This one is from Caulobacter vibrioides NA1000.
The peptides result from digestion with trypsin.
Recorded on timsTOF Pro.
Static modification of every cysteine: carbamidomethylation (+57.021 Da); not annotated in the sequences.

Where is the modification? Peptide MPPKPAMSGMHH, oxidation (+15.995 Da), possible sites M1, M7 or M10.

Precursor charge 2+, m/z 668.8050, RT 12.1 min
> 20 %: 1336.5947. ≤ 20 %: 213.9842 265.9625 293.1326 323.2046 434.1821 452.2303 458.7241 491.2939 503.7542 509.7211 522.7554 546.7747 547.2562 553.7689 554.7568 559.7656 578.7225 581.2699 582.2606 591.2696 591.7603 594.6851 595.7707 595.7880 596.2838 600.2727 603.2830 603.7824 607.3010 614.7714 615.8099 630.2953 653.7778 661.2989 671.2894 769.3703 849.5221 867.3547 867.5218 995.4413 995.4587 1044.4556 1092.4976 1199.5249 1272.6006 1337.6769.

The location is M1: M[Oxidation]PPKPAMSGMHH. ion(s): y8^2+ at 434.1821, y8 at 867.3547 and y10 at 1092.4976 | fits: M1 | does not fit: M7. y8^2+ at 434.1821, y8 at 867.3547 and y10 at 1092.4976 can be matched with the modification on M1, but not with it on M10.

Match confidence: 0.99
Labelled peaks: 1336.5947 prec, 867.3547 y8, 591.2696 b11^2+, 1092.4976 y10, 1044.4556 b10, 582.2606 b11-H2O^2+, 293.1326 y2, 434.1821 y8^2+, 452.2303 b4-H2O, 995.4587 y9, 769.3703 b7